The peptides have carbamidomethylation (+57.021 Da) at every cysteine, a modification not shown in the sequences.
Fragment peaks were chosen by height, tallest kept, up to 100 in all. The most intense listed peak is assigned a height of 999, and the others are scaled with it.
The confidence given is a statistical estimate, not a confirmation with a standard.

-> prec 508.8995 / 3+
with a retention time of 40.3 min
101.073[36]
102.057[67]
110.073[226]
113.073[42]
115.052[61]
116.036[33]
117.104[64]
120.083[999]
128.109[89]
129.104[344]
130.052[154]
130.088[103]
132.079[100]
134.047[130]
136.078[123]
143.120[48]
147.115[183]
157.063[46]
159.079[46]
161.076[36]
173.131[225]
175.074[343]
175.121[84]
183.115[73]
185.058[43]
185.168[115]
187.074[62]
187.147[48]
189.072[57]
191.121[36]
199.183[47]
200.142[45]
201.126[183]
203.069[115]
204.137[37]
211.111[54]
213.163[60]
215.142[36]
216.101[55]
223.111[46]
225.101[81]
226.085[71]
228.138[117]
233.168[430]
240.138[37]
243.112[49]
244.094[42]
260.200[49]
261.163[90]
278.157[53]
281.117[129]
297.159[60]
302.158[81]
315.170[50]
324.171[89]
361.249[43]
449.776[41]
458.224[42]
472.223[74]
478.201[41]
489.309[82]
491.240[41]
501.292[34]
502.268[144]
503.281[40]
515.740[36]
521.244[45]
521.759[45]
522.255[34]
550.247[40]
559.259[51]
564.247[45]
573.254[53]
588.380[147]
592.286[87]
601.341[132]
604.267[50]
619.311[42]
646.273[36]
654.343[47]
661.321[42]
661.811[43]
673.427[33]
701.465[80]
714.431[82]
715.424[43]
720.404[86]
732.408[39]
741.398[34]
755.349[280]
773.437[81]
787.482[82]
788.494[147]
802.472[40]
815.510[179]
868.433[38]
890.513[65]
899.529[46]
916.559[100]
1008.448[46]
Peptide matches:
#1 DSGEKEFQSHVFD (near certain)
Modified residues: none
Mass error: +15.6 ppm
Matched intensity: 26%
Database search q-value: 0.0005
Observed mass: 1523.677 Da
Annotated peaks: imm(F) (120.083) | a2 (175.074) | imm(H) (110.073) | y1 (134.047) | y2 (281.117) | b2 (203.069) | int(SHV) (324.171) | imm(E) (102.057) | b10^2+ (573.254) | y8 (1008.448) | b10-H2O^2+ (564.247) | y11^2+ (661.811) | b2-H2O (185.058) | b6 (646.273) | imm(Q) (101.073) | y1-H2O (116.036)
Further peaks fit a co-eluting peptide: VTNLVQTIK (2+), giving y1 (147.115) | b2 (201.126) | y2 (260.200) | b3 (315.170) | y3 (361.249) | y4 (489.309) | y5 (588.380) | y6 (701.465) | y7 (815.510) | y8 (916.559)

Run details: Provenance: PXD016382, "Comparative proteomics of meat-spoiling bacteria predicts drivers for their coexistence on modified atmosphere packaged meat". Conditions of this sample: material: bacterial cells; medium: meat simulation medium; time: exponential growth phase. For digestion, trypsin was used. Acquired on Q Exactive HF-X with HCD.